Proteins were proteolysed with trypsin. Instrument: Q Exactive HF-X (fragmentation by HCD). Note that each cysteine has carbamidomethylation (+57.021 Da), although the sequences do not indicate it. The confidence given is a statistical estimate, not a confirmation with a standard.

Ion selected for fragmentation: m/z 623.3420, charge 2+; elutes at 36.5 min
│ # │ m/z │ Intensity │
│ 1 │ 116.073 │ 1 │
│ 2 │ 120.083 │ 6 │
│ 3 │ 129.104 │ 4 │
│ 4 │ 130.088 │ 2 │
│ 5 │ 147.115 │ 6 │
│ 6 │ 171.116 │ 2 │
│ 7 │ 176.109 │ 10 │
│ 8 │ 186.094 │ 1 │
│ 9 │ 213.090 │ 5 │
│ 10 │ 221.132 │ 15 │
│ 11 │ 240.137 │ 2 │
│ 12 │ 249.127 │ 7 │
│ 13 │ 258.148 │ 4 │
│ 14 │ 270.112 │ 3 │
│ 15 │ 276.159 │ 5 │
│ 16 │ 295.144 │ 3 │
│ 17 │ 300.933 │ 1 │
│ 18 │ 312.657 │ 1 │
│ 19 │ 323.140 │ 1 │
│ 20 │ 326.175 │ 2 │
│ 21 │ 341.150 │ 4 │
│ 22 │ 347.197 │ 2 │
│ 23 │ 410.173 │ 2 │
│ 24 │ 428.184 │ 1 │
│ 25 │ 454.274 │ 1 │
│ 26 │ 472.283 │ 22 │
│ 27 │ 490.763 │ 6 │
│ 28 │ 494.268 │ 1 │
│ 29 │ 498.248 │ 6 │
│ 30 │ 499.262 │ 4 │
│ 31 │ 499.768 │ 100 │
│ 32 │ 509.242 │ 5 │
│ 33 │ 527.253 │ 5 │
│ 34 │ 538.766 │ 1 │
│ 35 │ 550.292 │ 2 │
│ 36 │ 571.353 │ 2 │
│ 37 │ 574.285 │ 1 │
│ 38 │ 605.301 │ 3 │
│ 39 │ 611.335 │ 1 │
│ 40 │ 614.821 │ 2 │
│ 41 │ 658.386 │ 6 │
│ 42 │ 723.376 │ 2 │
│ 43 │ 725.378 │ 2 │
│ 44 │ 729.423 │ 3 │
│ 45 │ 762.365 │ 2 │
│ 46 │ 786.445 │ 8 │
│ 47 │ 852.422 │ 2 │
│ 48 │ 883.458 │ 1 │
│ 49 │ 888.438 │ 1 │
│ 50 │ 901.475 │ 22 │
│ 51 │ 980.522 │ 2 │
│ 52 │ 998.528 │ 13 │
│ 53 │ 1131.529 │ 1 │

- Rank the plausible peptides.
    FTPNGASVPVEK - 0.90

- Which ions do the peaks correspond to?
  imm F 120.083; y(1)-H2O 129.104; y(1)-NH3 130.088; y(1) 147.115; a(2) 221.132; b(2) 249.127; y(2)-H2O 258.148; y(2) 276.159; internal PVE 326.175; y(4)-H2O 454.274; y(4) 472.283; y(10)-NH3(2+) 490.763; y(5) 571.353; parent-NH3(2+) 614.821; y(6) 658.386; y(7) 729.423; y(8) 786.445; y(9)-NH3 883.458; y(10)-NH3 980.522

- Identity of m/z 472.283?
  m/z 472.283 is identified as y(4), representing the last 4 residues (PVEK), charge 1+.

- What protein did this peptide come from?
  Large ribosomal subunit protein uL22 (rplV, A0A2R7ZTU6, Carnobacterium divergens), residues 43 to 54; it is shared, with other genes numbering 1.

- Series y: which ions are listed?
  y1, y2, y4, y5, y6, y7 and y8.